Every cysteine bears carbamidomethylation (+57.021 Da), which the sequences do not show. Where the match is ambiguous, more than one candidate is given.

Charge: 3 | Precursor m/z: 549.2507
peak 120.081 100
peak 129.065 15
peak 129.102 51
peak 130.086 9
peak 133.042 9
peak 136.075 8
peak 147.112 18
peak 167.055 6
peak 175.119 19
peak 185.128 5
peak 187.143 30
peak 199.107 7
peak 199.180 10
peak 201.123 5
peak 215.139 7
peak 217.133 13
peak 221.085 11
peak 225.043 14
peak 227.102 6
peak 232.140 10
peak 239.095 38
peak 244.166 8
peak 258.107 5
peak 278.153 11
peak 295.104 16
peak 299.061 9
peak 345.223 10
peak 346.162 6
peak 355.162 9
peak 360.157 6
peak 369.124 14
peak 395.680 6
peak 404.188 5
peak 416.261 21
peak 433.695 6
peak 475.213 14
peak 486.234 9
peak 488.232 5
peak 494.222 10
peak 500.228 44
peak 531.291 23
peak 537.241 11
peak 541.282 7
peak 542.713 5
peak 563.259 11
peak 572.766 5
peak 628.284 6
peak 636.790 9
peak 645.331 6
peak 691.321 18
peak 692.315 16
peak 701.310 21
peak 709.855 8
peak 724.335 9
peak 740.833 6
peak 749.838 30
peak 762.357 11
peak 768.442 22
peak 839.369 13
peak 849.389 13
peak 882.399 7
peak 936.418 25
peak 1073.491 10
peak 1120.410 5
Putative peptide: FPEQAHSSACDALGR
Chance of being right: 99%
Formula: C68H104N22O24S
Calculated mass: 1644.7315 Da
Share of listed intensity explained: 54%
Bonds covered: 14 of 14
Fragment ions: 120.081 [imm. F] | 133.042 [imm. C(cam)] | 175.119 [y1+] | 185.128 [internal AL] | 199.107 [internal PE-CO] | 217.133 [a2+] | 227.102 [internal PE] | 232.140 [y2+] | 258.107 [internal EQ] | 345.223 [y3+] | 346.162 [y6++] | 355.162 [internal PEQ] | 416.261 [y4+] | 433.695 [b8-H2O++] | 500.228 [y14+++] | 531.291 [y5+] | 537.241 [y10++] | 563.259 [internal PEQAH] | 572.766 [y11++] | 628.284 [y12-NH3++] | 636.790 [y12++] | 691.321 [y6+] | 692.315 [b6-H2O+] | 701.310 [y13++] | 740.833 [y14-H2O++] | 749.838 [y14++] | 762.357 [y7+] | 849.389 [y8+] | 936.418 [y9+] | 1073.491 [y10+]

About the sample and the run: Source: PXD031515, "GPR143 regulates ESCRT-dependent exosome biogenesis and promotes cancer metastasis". The sample derives from Homo sapiens. Run on Q Exactive.